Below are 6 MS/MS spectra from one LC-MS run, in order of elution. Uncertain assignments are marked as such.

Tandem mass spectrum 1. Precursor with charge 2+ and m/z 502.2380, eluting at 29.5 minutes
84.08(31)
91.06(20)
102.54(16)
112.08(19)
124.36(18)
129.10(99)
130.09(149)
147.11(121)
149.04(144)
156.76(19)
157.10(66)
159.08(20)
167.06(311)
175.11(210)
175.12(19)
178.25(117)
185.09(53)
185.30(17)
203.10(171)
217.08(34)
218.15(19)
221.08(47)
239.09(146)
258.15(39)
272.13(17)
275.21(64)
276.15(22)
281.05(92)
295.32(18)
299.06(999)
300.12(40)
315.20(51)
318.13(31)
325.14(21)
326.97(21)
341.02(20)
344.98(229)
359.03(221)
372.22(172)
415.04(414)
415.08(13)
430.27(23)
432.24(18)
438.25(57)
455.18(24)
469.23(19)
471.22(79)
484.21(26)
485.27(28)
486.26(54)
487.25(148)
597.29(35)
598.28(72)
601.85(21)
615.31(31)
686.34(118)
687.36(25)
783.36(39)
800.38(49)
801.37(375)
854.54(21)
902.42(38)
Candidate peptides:
#1 TTDAQN(+0.98)GPAK | 0.99
Mass error: -0.4 ppm; Matched intensity: 35%; Observed mass: 1002.461 Da
Explained peaks: 801.37 is y8+, 175.11 is a2+, 372.22 is y4+, 203.10 is b2+, 130.09 is y1-NH3+, 487.25 is y5+, 147.11 is y1+, 686.34 is y7+, 129.10 is y1-H2O+, 598.28 is y6-NH3+, 185.09 is b2-H2O+, 315.20 is y3+, 300.12 is b3-H2O+, 783.36 is y8-H2O+, 902.42 is y9+, 84.08 is Imm-K-NH3, 318.13 is b3+, 615.31 is y6+, 218.15 is y2+

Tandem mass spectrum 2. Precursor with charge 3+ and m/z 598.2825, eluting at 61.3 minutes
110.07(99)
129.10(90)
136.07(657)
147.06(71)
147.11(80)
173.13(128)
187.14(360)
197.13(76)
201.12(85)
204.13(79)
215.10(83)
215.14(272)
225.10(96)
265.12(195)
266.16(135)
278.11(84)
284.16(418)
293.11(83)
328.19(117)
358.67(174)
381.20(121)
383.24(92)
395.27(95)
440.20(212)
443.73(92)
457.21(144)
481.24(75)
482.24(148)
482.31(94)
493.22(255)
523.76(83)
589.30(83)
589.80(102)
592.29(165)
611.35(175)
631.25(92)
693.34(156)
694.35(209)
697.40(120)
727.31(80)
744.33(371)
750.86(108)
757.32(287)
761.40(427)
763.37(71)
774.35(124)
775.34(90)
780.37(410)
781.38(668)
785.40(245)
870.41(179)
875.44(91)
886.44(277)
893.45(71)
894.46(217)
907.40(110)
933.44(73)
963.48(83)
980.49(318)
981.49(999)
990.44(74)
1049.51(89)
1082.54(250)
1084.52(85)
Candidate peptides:
#1 YESHNLYTC[+71.0371]EVVHK | 0.90
Observed mass: 1791.826 Da
Explained peaks: 136.07 is Imm-Y, 744.33 is b6+, 886.44 is y7+, 785.40 is y6+, 265.12 is a2+, 611.35 is y5+, 328.19 is internal EVV, 907.40 is b7+, 750.86 is y12++, 110.07 is Imm-H, 482.31 is y4+, 443.73 is y7++, 631.25 is b5+, 383.24 is y3+, 129.10 is y1-H2O+, 1049.51 is y8+, 293.11 is b2+, 147.11 is y1+, 727.31 is b6-NH3+, 990.44 is b8-H2O+

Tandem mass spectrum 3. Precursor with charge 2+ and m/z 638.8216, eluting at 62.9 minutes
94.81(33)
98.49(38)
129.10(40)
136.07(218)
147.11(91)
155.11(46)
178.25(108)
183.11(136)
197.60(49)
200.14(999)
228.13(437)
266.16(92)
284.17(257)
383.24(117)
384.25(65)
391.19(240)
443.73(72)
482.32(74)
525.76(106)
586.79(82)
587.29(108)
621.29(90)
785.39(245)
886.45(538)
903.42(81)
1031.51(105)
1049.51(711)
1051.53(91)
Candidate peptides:
#1 NLYTC[+71.0371]EVVHK | 0.90
Observed mass: 1275.629 Da
Explained peaks: 200.14 is a2+, 1049.51 is y8+, 886.45 is y7+, 228.13 is b2+, 284.17 is y2+, 785.39 is y6+, 391.19 is b3+, 136.07 is Imm-Y, 383.24 is y3+, 1031.51 is y8-H2O+, 266.16 is y2-H2O+, 147.11 is y1+, 482.32 is y4+, 443.73 is y7++, 129.10 is y1-H2O+

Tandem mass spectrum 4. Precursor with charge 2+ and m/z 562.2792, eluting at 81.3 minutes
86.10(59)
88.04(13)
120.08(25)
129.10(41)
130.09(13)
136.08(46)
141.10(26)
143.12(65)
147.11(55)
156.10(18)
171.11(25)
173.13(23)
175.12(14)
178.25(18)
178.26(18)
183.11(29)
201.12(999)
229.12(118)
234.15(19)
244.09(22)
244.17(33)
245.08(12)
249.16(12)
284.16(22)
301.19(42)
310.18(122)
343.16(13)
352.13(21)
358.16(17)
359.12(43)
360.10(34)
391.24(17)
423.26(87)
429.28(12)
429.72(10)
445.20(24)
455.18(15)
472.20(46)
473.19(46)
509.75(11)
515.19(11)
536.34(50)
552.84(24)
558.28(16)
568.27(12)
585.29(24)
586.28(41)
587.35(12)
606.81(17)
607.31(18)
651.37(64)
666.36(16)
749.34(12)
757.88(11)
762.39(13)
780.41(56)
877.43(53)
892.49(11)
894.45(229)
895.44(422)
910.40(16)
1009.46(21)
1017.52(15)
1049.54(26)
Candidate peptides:
#1 LDNNFQFPK selected as M+1 | 0.90
Matched intensity: 51%; Observed mass: 1122.544 Da (M+1 peak)
Explained peaks: 201.12 is a2+, 894.45 is y7+, 229.12 is b2+, 86.10 is Imm-L/I, 780.41 is y6+, 147.11 is y1+, 877.43 is y7-NH3+, 129.10 is y1-H2O+, 244.17 is y2+, 120.08 is Imm-F, 1009.46 is y8+, 391.24 is y3+, 666.36 is y5+, 343.16 is b3+, 130.09 is y1-NH3+, 88.04 is Imm-D

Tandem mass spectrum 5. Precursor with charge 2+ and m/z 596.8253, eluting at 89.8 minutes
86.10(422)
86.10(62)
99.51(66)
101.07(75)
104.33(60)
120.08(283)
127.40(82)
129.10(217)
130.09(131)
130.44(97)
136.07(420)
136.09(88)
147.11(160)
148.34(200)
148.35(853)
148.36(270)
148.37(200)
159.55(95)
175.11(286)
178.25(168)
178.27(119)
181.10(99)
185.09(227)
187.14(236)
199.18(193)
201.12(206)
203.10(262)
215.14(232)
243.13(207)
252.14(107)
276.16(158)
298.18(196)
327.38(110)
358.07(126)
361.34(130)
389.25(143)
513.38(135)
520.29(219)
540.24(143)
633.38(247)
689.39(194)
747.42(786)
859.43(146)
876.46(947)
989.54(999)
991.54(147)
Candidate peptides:
#1 TTLENLMITR selected as M+1 | 0.99
Matched intensity: 52%; Observed mass: 1191.636 Da (M+1 peak)
Explained peaks: 989.54 is y8+, 876.46 is y7+, 747.42 is y6+, 86.10 is Imm-L/I, 175.11 is a2+, 203.10 is b2+, 633.38 is y5+, 187.14 is internal TL-CO, 215.14 is internal TL, 185.09 is b2-H2O+, 520.29 is y4+, 243.13 is internal LE, 298.18 is b3-H2O+, 276.16 is y2+, 859.43 is y7-NH3+, 389.25 is y3+

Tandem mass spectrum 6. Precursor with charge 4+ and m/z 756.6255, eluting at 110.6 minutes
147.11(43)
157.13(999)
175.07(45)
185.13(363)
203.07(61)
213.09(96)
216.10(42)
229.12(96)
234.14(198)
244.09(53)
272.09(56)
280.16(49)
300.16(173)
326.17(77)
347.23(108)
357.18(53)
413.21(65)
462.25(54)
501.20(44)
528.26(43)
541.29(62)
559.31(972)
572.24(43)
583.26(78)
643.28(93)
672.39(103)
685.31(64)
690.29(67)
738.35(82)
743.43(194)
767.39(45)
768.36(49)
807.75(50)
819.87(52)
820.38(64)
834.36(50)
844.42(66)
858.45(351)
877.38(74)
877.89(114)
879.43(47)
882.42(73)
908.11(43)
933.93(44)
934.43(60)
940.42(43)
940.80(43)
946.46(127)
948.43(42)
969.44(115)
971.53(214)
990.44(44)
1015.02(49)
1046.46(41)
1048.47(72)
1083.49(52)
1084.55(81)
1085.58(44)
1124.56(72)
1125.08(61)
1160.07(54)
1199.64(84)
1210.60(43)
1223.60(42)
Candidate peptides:
#1 AIDSSQTAGYHVDLTIQDLLDAIPDISK, carrying an aluminium ion in place of three protons (+23.958 Da) at an undetermined site | 0.40
Observed mass: 3022.473 Da
Explained peaks: 157.13 is a2+, 559.31 is y5+, 185.13 is b2+, 858.45 is y8+, 234.14 is y2+, 743.43 is y7+, 300.16 is b3+, 347.23 is y3+, 672.39 is y6+, 213.09 is internal PD, 229.12 is internal ID, 1199.64 is y11+, 326.17 is internal IPD, 413.21 is internal PDIS, 685.31 is b7-H2O+, 203.07 is internal DS, 462.25 is y4+, 244.09 is internal QD, 280.16 is y5++, 175.07 is internal SS, 147.11 is y1+, 216.10 is internal SQ

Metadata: The sample: organism: Saccharomyces cerevisiae. The peptides come from proteins digested with trypsin. Ions fragmented via HCD.